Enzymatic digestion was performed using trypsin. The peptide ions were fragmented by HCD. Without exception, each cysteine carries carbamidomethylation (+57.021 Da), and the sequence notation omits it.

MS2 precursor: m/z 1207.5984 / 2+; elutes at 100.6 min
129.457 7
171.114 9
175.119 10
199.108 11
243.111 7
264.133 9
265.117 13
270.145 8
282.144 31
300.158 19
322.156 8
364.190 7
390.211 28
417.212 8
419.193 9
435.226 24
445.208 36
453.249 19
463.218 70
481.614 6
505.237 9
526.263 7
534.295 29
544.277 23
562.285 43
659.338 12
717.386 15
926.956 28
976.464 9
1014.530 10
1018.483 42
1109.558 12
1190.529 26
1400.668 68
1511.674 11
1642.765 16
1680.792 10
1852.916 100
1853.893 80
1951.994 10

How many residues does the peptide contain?
The peptide has 22 residues.

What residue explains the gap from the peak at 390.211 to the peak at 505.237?
Subtraction gives 115.026, which matches the residue mass of aspartate (D) (115.027).

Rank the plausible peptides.
1) PTTYVPINQPIGDGEDVIDTNR, 0.99

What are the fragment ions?
y1 = 175.119; y3 = 390.211; y4 = 505.237; y6 = 717.386; y9 = 1018.483; y11 = 1190.529; y13 = 1400.668; y15 = 1642.765; y17 = 1852.916; y17²⁺ = 926.956; y18 = 1951.994; b2 = 199.108; b3 = 300.158; b4 = 463.218; b5 = 562.285; b6 = 659.338; b9 = 1014.530; b3-H2O = 282.144; b4-H2O = 445.208; b5-H2O = 544.277; b16-NH3 = 1680.792; a2 = 171.114; a4 = 435.226; a5 = 534.295; int NQ = 243.111; int TY = 265.117; int PINQ = 453.249

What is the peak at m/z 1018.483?
Peak at m/z 1018.483, assigned y9: the last 9 residues (GEDVIDTNR), charge 1+.

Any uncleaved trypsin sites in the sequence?
Missed cleavages: none.